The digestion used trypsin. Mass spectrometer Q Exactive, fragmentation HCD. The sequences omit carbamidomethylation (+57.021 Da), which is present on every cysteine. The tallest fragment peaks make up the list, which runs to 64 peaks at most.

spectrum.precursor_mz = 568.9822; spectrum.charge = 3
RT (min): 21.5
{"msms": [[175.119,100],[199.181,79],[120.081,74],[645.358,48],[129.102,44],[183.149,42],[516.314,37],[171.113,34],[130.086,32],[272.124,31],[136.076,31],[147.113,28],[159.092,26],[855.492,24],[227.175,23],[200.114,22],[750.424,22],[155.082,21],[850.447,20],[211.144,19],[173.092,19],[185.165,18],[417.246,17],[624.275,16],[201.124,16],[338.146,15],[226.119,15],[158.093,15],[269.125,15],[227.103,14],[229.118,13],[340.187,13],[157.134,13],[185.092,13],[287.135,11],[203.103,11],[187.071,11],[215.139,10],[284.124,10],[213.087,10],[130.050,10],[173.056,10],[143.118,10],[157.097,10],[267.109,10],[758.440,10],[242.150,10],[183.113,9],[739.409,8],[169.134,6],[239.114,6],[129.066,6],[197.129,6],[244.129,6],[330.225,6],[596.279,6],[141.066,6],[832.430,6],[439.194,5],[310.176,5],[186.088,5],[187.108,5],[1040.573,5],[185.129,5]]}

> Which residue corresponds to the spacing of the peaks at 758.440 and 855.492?
Gap 97.052: proline (P), residue mass 97.053.

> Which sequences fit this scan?
LLAEHTGQPLEVIER
Confidence in the match: 99%

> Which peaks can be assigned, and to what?
175.119,y1 +R
417.246,y3 +IE
516.314,y4 +V
645.358,y5 +E
758.440,y6 +L
855.492,y7 +P
1040.573,y9 +GQ
227.175,b2 +LL
850.447,b8
158.093,y1-NH3
287.135,y2-NH3
832.430,b8-H2O
199.181,a2
338.146,internal AEH
340.187,internal PLE
439.194,internal AEHT

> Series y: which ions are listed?
y1, y3, y4, y5, y6, y7 and y9.

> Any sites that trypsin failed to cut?
The peptide contains none.

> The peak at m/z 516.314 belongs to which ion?
That peak, m/z 516.314, is y4: the last 4 residues (VIER), charge 1+.